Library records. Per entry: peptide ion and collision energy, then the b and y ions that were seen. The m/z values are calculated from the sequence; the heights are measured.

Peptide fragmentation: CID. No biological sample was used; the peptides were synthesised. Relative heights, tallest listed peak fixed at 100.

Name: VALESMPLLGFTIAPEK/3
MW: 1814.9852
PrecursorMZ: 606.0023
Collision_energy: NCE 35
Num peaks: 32
171.113 2 b2
187.108 1 y3²⁺
276.155 5 y2
279.168 2 y5²⁺
284.197 7 b3
329.692 3 y6²⁺
373.208 70 y3
403.226 18 y7²⁺
413.239 8 b4
431.737 22 y8²⁺
444.245 100 y4
488.279 19 y9²⁺
500.271 8 b5
557.329 67 y5
593.348 26 y11²⁺
631.312 30 b6
658.377 65 y6
702.384 6 y13²⁺
728.365 8 b7
766.905 15 y14²⁺
805.445 35 y7
823.447 33 y15²⁺
841.449 35 b8
858.966 4 y16²⁺
862.467 75 y8
954.533 17 b9
975.551 12 y9
1011.554 15 b10
1088.635 1 y10
1158.623 3 b11
1185.688 1 y11
1259.670 1 b12

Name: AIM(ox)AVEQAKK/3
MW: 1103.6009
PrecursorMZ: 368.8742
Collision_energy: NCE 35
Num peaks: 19
138.108 1 y2²⁺
147.113 1 y1
173.626 1 y3²⁺
185.128 8 b2
237.655 2 y4²⁺
302.177 1 y5²⁺
332.164 1 b3
351.711 2 y6²⁺
387.229 13 y7²⁺
403.201 1 b4
460.747 100 y8²⁺
474.303 2 y4
479.755 12 b9²⁺
502.269 3 b5
517.289 6 y9²⁺
603.346 1 y5
631.312 1 b6
702.414 1 y6
830.408 1 b8

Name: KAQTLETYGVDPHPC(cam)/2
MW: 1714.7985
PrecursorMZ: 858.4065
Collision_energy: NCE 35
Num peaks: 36
276.101 22 y2
328.198 1 b3
391.169 1 y7²⁺
413.160 1 y3
429.246 1 b4
468.245 1 b8²⁺
510.213 52 y4
523.224 1 y9²⁺
542.330 2 b5
546.290 1 b10²⁺
603.804 1 b11²⁺
625.240 2 y5
644.287 1 y11²⁺
652.330 1 b12²⁺
671.372 3 b6
694.811 1 y12²⁺
720.859 2 b13²⁺
724.308 1 y6
769.386 2 b14²⁺
772.420 2 b7
781.330 4 y7
794.359 1 y14²⁺
935.483 6 b8
944.393 3 y8
992.505 1 b9
1045.441 4 y9
1091.573 7 b10
1174.483 4 y10
1206.600 100 b11
1287.567 1 y11
1303.653 1 b12
1388.615 1 y12
1440.712 7 b13
1516.674 1 y13
1537.765 1 b14
1587.711 1 y14

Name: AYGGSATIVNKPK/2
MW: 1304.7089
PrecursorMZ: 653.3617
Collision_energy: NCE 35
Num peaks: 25
235.108 6 b2
244.166 9 y2
292.129 3 b3
349.151 6 b4
372.261 52 y3
436.183 6 b5
479.290 12 y9²⁺
486.303 17 y4
507.801 16 y10²⁺
531.783 9 b11²⁺
536.311 30 y11²⁺
580.309 19 b12²⁺
585.372 28 y5
617.843 38 y12²⁺
698.456 6 y6
721.352 3 b8
799.504 15 y7
820.420 7 b9
870.541 18 y8
934.463 100 b10
957.573 1 y9
1014.594 6 y10
1062.558 1 b11
1071.616 9 y11
1159.611 5 b12

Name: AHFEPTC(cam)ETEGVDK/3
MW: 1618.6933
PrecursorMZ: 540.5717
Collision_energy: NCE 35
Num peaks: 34
181.108 5 y3²⁺
209.103 13 b2
243.111 3 b4²⁺
262.140 22 y2
274.140 2 y5²⁺
291.637 4 b5²⁺
324.664 22 y6²⁺
342.161 60 b6²⁺
356.172 16 b3
361.208 6 y3
389.185 10 y7²⁺
418.230 39 y4
422.176 38 b7²⁺
469.200 78 y8²⁺
485.214 37 b4
486.698 100 b8²⁺
519.724 47 y9²⁺
537.221 1 b9²⁺
547.272 31 y5
568.250 26 y10²⁺
601.743 49 b10²⁺
630.253 18 b11²⁺
632.772 16 y11²⁺
648.320 85 y6
679.788 61 b12²⁺
683.315 59 b6
706.306 6 y12²⁺
737.301 28 b13²⁺
777.362 82 y7
843.345 13 b7
937.393 28 y8
972.388 9 b8
1073.436 1 b9
1135.494 1 y10

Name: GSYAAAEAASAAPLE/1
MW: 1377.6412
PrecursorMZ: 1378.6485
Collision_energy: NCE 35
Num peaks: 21
429.234 1 y4
450.198 1 b5
500.271 1 y5
521.235 1 b6
587.304 1 y6
650.278 1 b7
658.341 2 y7
721.315 4 b8
729.378 2 y8
792.352 11 b9
858.420 2 y9
879.384 10 b10
929.457 1 y10
950.421 24 b11
1000.495 1 y11
1021.458 100 b12
1071.532 1 y12
1118.511 1 b13
1231.595 8 b14
1234.595 1 y13
1321.627 1 y14

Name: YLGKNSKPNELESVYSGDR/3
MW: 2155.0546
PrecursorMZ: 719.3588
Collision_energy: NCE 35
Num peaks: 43
277.155 7 b2
290.146 1 y2
332.177 1 b6²⁺
334.176 2 b3
347.167 6 y3
348.669 1 y6²⁺
392.185 1 y7²⁺
396.224 2 b7²⁺
434.199 16 y4
462.271 5 b4
501.772 4 b9²⁺
513.249 4 y9²⁺
566.293 9 b10²⁺
576.314 9 b5
597.263 66 y5
622.835 17 b11²⁺
663.346 16 b6
683.318 31 y12²⁺
687.357 39 b12²⁺
696.331 48 y6
730.873 6 b13²⁺
780.407 27 b14²⁺
783.363 52 y7
791.441 27 b7
847.903 49 y15²⁺
861.938 9 b15²⁺
888.494 7 b8
905.455 11 b16²⁺
911.950 11 y16²⁺
912.406 51 y8
940.461 100 y17²⁺
997.003 6 y18²⁺
1002.537 5 b9
1025.490 18 y9
1131.579 4 b10
1154.532 6 y10
1244.663 2 b11
1268.575 2 y11
1365.628 8 y12
1373.706 2 b12
1559.806 1 b14
1580.755 1 y14
1694.798 1 y15